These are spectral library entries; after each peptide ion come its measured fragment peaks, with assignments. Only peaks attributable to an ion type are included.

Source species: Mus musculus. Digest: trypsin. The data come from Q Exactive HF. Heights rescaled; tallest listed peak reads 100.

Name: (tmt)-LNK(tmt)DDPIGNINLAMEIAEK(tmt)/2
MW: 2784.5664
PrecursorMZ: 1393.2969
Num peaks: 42
228.135 4 internal NI
230.171 100 tag ion
299.172 3 internal NLA
315.260 8 a1
343.255 11 b1
376.276 48 y1
382.209 4 internal PIGN
457.298 8 b2
487.308 4 y2-18
495.294 3 internal PIGNI
505.319 25 y2
576.357 35 y3
587.337 3 internal NK(tmt)D
588.320 4 internal K(tmt)DD
609.337 3 internal PIGNIN
689.441 19 y4
702.364 10 internal NK(tmt)DD
713.410 11 b9^2
769.953 5 b10^2
786.562 8 a3
800.476 3 y5-18
814.557 9 b3
818.482 11 y5
826.975 14 b11^2
883.516 7 b12^2
919.035 6 b13^2
929.584 39 b4
949.525 11 y6
1020.562 10 y7
1026.599 5 b5-18
1027.593 5 b5-17
1044.611 88 b5
1133.647 4 y8
1141.665 3 b6
1226.755 6 a7
1247.682 4 y9
1254.751 5 b7
1425.813 6 b9
1531.838 2 y12
1532.838 3 y12 iso1
1741.978 5 y14
1742.979 6 y14 iso1
Match probability: 99%

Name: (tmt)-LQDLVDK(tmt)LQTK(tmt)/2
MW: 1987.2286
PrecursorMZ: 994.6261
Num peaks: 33
230.171 100 tag ion
315.260 15 a1
343.255 21 b1
376.276 19 y1
443.319 4 a2
471.314 11 b2
471.350 2 internal K(tmt)L
477.324 14 y2
538.367 15 y5^2
586.341 50 b3
588.356 3 y3-17
599.411 2 internal K(tmt)LQ
605.384 11 y3
635.894 4 b7^2
692.436 2 b8^2
699.425 15 b4
701.957 7 y8^2
718.468 8 y4
756.467 4 b9^2
770.496 2 a5
798.491 8 b5
913.521 22 b6
985.620 3 parent-18^2
986.118 4 parent-17^2
1075.727 19 y5
1190.754 8 y6
1242.789 2 a7
1270.780 7 b7
1289.825 4 y7
1383.866 4 b8
1402.904 6 y8
1511.916 3 b9
1517.934 3 y9
Match probability: 99%